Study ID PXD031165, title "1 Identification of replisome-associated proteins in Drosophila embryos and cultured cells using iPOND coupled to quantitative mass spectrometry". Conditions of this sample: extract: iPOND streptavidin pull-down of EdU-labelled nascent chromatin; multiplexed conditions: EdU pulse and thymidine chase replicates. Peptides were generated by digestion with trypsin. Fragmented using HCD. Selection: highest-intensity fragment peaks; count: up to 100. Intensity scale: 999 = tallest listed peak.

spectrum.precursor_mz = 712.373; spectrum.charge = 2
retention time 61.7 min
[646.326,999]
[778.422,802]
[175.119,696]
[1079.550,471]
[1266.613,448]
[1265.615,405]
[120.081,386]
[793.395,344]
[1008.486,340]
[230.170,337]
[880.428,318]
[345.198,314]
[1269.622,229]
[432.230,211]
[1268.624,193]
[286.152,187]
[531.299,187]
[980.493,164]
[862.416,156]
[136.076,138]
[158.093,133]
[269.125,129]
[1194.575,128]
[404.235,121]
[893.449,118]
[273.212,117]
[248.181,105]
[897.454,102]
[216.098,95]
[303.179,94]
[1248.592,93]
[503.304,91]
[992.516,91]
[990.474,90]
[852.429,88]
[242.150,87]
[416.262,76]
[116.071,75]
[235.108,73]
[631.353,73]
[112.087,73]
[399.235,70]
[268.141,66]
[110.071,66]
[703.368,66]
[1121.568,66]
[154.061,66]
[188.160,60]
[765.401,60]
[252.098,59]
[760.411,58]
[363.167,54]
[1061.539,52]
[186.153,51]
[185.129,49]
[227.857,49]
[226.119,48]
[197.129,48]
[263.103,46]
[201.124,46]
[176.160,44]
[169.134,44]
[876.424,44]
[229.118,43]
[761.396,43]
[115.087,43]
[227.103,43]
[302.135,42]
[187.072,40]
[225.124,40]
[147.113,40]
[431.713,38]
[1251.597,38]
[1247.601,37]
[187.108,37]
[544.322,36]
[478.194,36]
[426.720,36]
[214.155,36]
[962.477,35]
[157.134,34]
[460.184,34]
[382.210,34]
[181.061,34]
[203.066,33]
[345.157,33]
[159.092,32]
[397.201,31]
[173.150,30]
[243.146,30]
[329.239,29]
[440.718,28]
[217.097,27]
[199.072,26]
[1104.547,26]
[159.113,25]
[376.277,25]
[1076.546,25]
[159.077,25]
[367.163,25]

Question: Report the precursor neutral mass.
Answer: 1422.731 Da, obtained as 2 × (m/z − 1.00728).

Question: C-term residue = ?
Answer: Arginine (R)

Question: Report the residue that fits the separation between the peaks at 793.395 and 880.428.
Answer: The gap equals 87.033 and corresponds to serine (S), which has a residue mass of 87.032.

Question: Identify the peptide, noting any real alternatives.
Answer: (+229.16)-DSVDFSQLQR
Est. probability: 99%

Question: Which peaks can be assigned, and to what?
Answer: 112.087 -> imm R-NH3; 120.081 -> imm F; 158.093 -> y1-NH3; 159.113 -> internal SV-CO; 175.119 -> y1; 187.108 -> internal SV; 214.155 -> internal QL-CO; 216.098 -> internal SQ; 217.097 -> internal FS-H2O; 230.170 -> whole tag; 235.108 -> internal FS; 242.150 -> internal QL; 263.103 -> internal DF; 286.152 -> y2-NH3; 302.135 -> internal SVD; 303.179 -> y2; 345.157 -> internal FSQ-H2O; 345.198 -> b1; 363.167 -> internal FSQ; 399.235 -> y3-NH3; 404.235 -> a2; 416.262 -> y3; 432.230 -> b2; 478.194 -> internal DFSQ; 503.304 -> a3; 531.299 -> b3; 544.322 -> y4; 631.353 -> y5; 646.326 -> b4; 703.368 -> precursor-H2O²⁺; 760.411 -> y6-H2O; 761.396 -> y6-NH3; 765.401 -> a5; 778.422 -> y6; 793.395 -> b5; 852.429 -> a6; 862.416 -> b6-H2O; 876.424 -> y7-NH3; 880.428 -> b6; 893.449 -> y7; 980.493 -> a7; 990.474 -> b7-H2O; 992.516 -> y8; 1008.486 -> b7; 1061.539 -> y9-H2O; 1079.550 -> y9; 1104.547 -> b8-NH3; 1121.568 -> b8

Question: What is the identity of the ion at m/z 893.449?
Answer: m/z 893.449 represents y7, namely the last 7 residues (DFSQLQR), charge 1+.

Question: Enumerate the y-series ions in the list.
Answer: y1, y2, y3, y4, y5, y6, y7, y8 and y9.